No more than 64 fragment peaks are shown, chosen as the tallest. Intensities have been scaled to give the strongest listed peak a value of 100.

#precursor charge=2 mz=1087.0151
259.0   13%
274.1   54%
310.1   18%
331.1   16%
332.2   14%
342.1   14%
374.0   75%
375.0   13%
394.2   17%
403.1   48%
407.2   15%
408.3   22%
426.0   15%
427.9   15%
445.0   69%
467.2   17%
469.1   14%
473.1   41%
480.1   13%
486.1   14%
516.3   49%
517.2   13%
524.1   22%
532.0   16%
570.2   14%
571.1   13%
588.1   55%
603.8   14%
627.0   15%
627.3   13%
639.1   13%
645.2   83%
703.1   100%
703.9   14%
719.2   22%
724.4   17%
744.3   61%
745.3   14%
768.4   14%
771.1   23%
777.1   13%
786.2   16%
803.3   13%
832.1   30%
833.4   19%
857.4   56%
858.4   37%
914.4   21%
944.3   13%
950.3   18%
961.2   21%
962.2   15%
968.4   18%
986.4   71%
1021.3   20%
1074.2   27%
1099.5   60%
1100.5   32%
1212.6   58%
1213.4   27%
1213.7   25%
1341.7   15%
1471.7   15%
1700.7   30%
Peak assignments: 274.1 [y2]; 403.1 [y3]; 516.3 [y4]; 645.2 [y5]; 744.3 [y6]; 857.4 [y7]; 986.4 [y8]; 1099.5 [y9]; 1212.6 [y10]; 1341.7 [y11]; 1700.7 [y14]; 374.0 [b3]; 473.1 [b4]; 588.1 [b5]; 703.1 [b6]; 832.1 [b7]; 961.2 [b8]; 1074.2 [b9]; 968.4 [y8-H2O]; 570.2 [b5-H2O]; 375.0 [b3 M+1]; 517.2 [y4 M+1]; 745.3 [y6 M+1]; 858.4 [y7 M+1]; 962.2 [b8 M+1]; 1100.5 [y9 M+1]
Shortlist:
1. [Gln->pyro-Glu]-QDM[Oxidation]VDDEELLELVELEVR (prob. 0.99)
Modifications: cyclisation to pyroglutamate on the N-terminus and oxidation on M3 | Molecular formula: C92H149N21O37S | Calculated mass: 2172.0144 Da | Matched intensity: 62% | Cleavages seen: 14 of 17 | Protein match: Elongation factor Tu (tuf, Q118Z2) | Observed mass: 2172.016 Da | Stretches of unproven order: Q1-M3, V17-R18

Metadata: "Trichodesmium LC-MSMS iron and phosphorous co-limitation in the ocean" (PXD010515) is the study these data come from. organism=Trichodesmium erythraeum IMS101. Sample details: strain: IMS101. Proteolysis: trypsin. Mass spectrometer used: Orbitrap Fusion. Fragments were measured at unit resolution, so match them within 0.5 m/z.